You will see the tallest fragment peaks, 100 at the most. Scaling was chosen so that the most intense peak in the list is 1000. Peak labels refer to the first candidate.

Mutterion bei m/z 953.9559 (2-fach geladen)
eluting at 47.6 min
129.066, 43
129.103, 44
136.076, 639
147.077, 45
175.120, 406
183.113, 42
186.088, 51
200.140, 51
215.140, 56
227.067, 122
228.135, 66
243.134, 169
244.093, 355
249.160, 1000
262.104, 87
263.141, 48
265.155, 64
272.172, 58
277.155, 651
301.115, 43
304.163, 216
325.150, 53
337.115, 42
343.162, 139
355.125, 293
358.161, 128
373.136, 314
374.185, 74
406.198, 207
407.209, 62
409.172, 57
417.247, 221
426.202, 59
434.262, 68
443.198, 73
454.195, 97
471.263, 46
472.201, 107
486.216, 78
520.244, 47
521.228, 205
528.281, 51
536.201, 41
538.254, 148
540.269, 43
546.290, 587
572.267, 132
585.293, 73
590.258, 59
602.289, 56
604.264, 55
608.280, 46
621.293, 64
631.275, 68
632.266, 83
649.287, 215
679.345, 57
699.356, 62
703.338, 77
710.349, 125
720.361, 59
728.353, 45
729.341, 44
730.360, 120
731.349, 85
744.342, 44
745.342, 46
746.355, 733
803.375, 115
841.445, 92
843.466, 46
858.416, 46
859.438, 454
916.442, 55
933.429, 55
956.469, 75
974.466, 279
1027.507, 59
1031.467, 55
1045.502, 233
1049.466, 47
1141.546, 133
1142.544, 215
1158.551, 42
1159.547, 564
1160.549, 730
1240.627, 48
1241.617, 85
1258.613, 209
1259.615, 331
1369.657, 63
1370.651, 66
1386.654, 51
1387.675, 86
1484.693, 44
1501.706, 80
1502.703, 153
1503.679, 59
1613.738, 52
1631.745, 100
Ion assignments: 175.12 is y(1) +R | 304.16 is y(2) +E | 417.25 is y(3) +I | 546.29 is y(4) +E | 746.36 is y(6) +PC | 859.44 is y(7) +L | 974.47 is y(8) +D | 1045.50 is y(9) +A | 1159.55 is y(10) +N | 1501.71 is y(13) +DQV | 277.16 is b(2) +YL | 406.20 is b(3) +E | 521.23 is b(4) +D | 649.29 is b(5) +Q | 933.43 is b(8) +VNA | 528.28 is y(4)-H2O | 1141.55 is y(10)-H2O | 621.29 is y(11)-NH3++ | 1369.66 is y(12)-NH3 | 631.28 is b(5)-H2O | 249.16 is a(2) | 186.09 is internal NA | 200.14 is internal QV-CO | 215.14 is internal LE-CO | 228.14 is internal QV | 243.13 is internal LE | 244.09 is internal DQ | 301.12 is internal NAD | 343.16 is internal DQV | 355.13 is internal EDQ-H2O | 358.16 is internal LED | 373.14 is internal EDQ | 443.20 is internal LPCE | 136.08 is Y immonium | 1160.55 is y(10) isotope | 1370.65 is y(12)-NH3 isotope
Best match: YLEDQVNADLPCEIER
Confidence in the match: 0.90
Modified residues: none | Formula: C81H127N21O30S | Precursor mass error: +10.2 ppm | Bond coverage: 13 of 15 | Protein: Phosphoenolpyruvate carboxykinase, cytosolic [GTP] (PCK1, P35558) | Protein positions: 595-610 | Organism: Homo sapiens | Order taken from the database: Y1-L2, P11-C12

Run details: Sample origin: Homo sapiens. The sample was digested using trypsin. Note that the data were acquired on Q Exactive with HCD fragmentation.